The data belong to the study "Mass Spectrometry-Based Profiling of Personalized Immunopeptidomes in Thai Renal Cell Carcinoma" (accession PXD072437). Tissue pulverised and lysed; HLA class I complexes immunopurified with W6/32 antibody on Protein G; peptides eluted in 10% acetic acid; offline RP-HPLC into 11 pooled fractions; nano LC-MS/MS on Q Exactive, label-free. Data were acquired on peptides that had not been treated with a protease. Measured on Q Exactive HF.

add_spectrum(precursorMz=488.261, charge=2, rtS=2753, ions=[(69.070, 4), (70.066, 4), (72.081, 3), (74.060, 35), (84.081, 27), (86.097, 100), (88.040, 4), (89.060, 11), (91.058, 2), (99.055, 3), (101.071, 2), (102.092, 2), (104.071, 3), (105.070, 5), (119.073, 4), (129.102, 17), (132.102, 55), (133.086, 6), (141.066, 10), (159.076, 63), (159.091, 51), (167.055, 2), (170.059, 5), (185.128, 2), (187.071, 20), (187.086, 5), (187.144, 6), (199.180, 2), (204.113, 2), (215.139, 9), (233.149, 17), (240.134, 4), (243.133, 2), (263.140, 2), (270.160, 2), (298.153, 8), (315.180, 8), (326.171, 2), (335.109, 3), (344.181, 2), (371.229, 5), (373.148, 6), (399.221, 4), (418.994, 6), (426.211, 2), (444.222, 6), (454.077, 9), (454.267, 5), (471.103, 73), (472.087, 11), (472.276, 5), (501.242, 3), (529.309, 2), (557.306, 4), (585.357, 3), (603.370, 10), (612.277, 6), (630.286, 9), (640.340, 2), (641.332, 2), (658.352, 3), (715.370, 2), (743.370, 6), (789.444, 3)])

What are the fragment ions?
- y1 +I, 132.102
- y2 +T, 233.149
- y5 +KEL, 603.370
- y6 +W, 789.444
- b2 +DA, 187.071
- b3 +W, 373.148
- b4 +K, 501.242
- b5 +E, 630.286
- b6 +L, 743.370
- y2-H2O, 215.139
- y5-H2O, 585.357
- b5-H2O, 612.277
- a1, 88.040
- a2, 159.076
- a6, 715.370
- internal EL, 243.133
- internal WK, 315.180
- internal ELT-H2O, 326.171
- internal ELT, 344.181
- internal KEL, 371.229
- internal WKE-H2O, 426.211
- internal WKE, 444.222
- internal KELT, 472.276
- internal WKEL, 557.306
- imm(T), 74.060
- imm(K-NH3), 84.081
- imm(L/I), 86.097
- imm(W), 159.091

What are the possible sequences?
DAWKELTI
Reliability: firm, 98%

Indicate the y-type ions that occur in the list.
y1, y2, y5 and y6.

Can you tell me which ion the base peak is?
What appears at m/z 86.097 is imm(L/I), namely the immonium ion of leucine or isoleucine.

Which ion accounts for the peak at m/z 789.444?
m/z 789.444: y6, the last 6 residues (WKELTI), charge 1+.

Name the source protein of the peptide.
tRNA (34-2'-O)-methyltransferase regulator WDR6 (WDR6, Q9NNW5), residues 168 to 175.